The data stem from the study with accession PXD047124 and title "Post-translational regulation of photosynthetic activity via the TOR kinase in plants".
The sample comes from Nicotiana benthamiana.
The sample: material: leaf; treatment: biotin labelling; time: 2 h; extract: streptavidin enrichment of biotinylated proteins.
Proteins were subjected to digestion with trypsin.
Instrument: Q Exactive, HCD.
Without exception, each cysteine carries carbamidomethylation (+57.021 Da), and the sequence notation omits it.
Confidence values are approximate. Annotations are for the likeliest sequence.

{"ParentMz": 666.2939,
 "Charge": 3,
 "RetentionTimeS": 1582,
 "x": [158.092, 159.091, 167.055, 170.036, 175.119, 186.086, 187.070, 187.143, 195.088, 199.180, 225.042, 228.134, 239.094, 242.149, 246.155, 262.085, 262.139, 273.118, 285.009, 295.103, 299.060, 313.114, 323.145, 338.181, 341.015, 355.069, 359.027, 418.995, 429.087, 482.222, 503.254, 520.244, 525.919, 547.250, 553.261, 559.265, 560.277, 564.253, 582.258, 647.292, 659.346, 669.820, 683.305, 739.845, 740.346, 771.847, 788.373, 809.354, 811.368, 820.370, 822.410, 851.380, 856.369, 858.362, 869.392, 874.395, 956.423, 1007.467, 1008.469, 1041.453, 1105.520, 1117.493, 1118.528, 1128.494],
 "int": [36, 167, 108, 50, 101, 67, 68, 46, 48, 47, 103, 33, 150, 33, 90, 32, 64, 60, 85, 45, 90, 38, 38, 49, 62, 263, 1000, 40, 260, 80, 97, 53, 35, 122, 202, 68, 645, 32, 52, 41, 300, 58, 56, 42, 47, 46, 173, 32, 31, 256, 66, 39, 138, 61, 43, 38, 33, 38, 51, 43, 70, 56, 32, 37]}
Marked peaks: {"175.119": "y1", "669.820": "y11++", "771.847": "y13++", "820.370": "y14++", "187.070": "b2", "158.092": "y1-NH3", "560.277": "y9-NH3++", "739.845": "y13-CH4SO++", "788.373": "y14-CH4SO++", "811.368": "y14-H2O++", "740.346": "y13-CH4SO++ isotope"}
Call: ADGNPGM(+15.99)SDEEVRDFVSR
How sure: highly likely, 90%
Modified residues: oxidation on M7 | Mass error: +0.3 ppm | Bond coverage: 5 of 17 | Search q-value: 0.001 | Neutral mass: 1995.860 Da | Order not shown by the fragments: A1-D2, G3-N4, G6-M7, S8-S17